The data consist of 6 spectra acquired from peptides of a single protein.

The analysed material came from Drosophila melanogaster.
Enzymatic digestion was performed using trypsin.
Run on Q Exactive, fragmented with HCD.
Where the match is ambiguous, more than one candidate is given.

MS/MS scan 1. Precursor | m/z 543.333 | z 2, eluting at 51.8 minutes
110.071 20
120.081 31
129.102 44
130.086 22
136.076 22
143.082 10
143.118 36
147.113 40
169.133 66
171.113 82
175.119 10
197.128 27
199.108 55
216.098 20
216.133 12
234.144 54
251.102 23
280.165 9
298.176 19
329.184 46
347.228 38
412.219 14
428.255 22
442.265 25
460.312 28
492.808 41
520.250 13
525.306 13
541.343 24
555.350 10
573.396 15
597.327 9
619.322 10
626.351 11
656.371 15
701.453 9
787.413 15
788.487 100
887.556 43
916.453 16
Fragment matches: {"129.102": "y1-H2O", "130.086": "y1-NH3", "147.113": "y1", "169.133": "PV-CO internal", "171.113": "a2", "197.128": "PV internal", "199.108": "b2", "216.098": "SQ internal", "216.133": "y2-H2O", "234.144": "y2", "280.165": "b3-H2O", "298.176": "b3", "329.184": "SQI internal", "347.228": "y3", "412.219": "PVSQ internal", "442.265": "SQII internal", "460.312": "y4", "492.808": "y9++", "525.306": "PVSQI internal", "573.396": "y5", "626.351": "b6", "701.453": "y6", "788.487": "y7", "887.556": "y8"}
Match: TPVSQIILSK
Confidence in the match: 0.99

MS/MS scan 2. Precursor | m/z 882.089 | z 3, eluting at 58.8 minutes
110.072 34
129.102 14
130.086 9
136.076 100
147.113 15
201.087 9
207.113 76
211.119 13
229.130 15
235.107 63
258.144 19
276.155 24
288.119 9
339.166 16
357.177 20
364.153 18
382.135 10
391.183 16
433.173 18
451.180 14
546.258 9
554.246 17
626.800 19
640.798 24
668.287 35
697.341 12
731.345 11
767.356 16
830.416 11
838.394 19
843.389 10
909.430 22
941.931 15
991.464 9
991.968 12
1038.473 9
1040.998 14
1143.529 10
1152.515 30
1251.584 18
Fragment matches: {"110.072": "Imm-H", "129.102": "y1-H2O", "130.086": "y1-NH3", "136.076": "Imm-Y", "147.113": "y1", "201.087": "AE internal", "207.113": "a2", "235.107": "b2", "258.144": "y2-H2O", "276.155": "y2", "288.119": "AES internal", "364.153": "b3", "382.135": "HDE internal", "391.183": "y3", "433.173": "b4-H2O", "451.180": "b4", "546.258": "b5-H2O", "554.246": "y4", "640.798": "b11++", "668.287": "y5", "697.341": "b12++", "767.356": "y6", "838.394": "y7", "909.430": "y8", "941.931": "y16++", "991.464": "y17++", "991.968": "y17++ iso1", "1038.473": "y9", "1040.998": "y18++", "1143.529": "b10", "1152.515": "y10", "1251.584": "y11"}
Match: YAESIVVHDEHLVNEAAVNYDEK
Confidence in the match: 0.99

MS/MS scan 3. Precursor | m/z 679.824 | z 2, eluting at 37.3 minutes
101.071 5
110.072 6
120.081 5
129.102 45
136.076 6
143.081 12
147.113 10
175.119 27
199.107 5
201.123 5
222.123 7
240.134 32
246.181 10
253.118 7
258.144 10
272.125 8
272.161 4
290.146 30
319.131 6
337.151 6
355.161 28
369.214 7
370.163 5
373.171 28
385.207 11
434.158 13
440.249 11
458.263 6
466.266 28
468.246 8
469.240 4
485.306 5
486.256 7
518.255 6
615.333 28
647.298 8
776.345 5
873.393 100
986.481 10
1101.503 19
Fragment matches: {"175.119": "y1", "240.134": "b2-H2O", "258.144": "b2", "290.146": "y2", "355.161": "b3-H2O", "373.171": "b3", "458.263": "a4", "468.246": "b4-H2O", "486.256": "b4", "518.255": "y4", "647.298": "y5", "776.345": "y6", "873.393": "y7", "986.481": "y8", "1101.503": "y9"}
Match: EKDIPEELDDR
Confidence in the match: 0.99

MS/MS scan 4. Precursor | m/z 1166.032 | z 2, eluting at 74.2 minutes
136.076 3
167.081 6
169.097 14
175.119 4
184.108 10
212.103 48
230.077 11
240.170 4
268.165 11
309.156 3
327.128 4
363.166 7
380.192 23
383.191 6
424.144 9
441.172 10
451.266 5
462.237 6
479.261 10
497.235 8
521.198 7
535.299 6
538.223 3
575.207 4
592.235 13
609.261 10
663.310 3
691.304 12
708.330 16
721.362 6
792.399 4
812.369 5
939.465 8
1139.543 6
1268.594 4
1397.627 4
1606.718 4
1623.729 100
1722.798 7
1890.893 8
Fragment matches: {"169.097": "PA internal", "175.119": "y1", "184.108": "NP-CO internal", "212.103": "NP internal", "230.077": "b2", "268.165": "PAV internal", "309.156": "PNP internal", "327.128": "b3", "380.192": "PNPA internal", "424.144": "b4-NH3", "441.172": "b4", "479.261": "PNPAV internal", "521.198": "b5-NH3", "535.299": "y4", "538.223": "b5", "592.235": "b6-NH3", "609.261": "b6", "691.304": "b7-NH3", "708.330": "b7", "721.362": "y6", "792.399": "y7", "812.369": "y14++", "939.465": "y8", "1139.543": "y10", "1268.594": "y11", "1397.627": "y12", "1606.718": "y14-NH3", "1623.729": "y14", "1722.798": "y15", "1890.893": "y17"}
Match: DNPNPAVPEEEAEFAGENFVR
Confidence in the match: 0.98

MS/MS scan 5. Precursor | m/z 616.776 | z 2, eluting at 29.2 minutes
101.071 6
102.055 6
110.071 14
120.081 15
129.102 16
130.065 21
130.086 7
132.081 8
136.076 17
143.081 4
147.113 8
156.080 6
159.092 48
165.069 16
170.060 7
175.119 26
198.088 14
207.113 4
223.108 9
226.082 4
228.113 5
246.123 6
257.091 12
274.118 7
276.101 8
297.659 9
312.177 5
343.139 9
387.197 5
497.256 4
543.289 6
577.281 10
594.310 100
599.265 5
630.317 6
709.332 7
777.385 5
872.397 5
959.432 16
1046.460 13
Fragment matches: {"110.071": "Imm-H", "136.076": "Imm-Y", "159.092": "Imm-W", "175.119": "y1", "246.123": "a2", "274.118": "b2", "297.659": "y5++", "312.177": "y2", "343.139": "b3-H2O", "497.256": "y4", "577.281": "y5-NH3", "594.310": "y5", "709.332": "y6", "872.397": "y7", "959.432": "y8", "1046.460": "y9"}
Match: WSSYDPANHR
Confidence in the match: 0.99

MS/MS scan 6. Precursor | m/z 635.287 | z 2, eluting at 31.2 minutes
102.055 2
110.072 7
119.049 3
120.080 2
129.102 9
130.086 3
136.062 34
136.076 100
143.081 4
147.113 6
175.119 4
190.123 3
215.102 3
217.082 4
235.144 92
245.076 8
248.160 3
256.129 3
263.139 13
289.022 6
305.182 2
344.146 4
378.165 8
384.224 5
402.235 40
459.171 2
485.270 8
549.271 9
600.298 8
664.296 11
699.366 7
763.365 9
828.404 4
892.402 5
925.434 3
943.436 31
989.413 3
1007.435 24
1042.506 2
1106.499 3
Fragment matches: {"102.055": "Imm-E", "129.102": "y1-H2O", "130.086": "y1-NH3", "136.076": "Imm-Y", "147.113": "y1", "215.102": "VD internal", "217.082": "DE-CO internal", "235.144": "a2", "245.076": "DE internal", "248.160": "y2", "256.129": "PGT internal", "263.139": "b2", "305.182": "y3", "344.146": "VDE internal", "378.165": "b3", "384.224": "y4-H2O", "402.235": "y4", "459.171": "DEVD internal", "485.270": "y5-CH4SO", "549.271": "y5", "600.298": "y6-CH4SO", "664.296": "y6", "699.366": "y7-CH4SO", "763.365": "y7", "828.404": "y8-CH4SO", "892.402": "y8", "943.436": "y9-CH4SO", "1007.435": "y9", "1042.506": "y10-CH4SO", "1106.499": "y10"}
Match: YVDEVDM[+15.9949]PGTK
Confidence in the match: 0.99

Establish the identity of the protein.
Pre-mRNA-splicing factor Slu7 (Slu7, Q9VAQ7).

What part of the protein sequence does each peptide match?
TPVSQIILSK (8-17), YAESIVVHDEHLVNEAAVNYDEK (142-164), WSSYDPANHR (168-177), YVDEVDMPGTK (216-226), DNPNPAVPEEEAEFAGENFVR (267-287), EKDIPEELDDR (528-538).

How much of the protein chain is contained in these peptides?
15% of the sequence (86 out of 574 residues).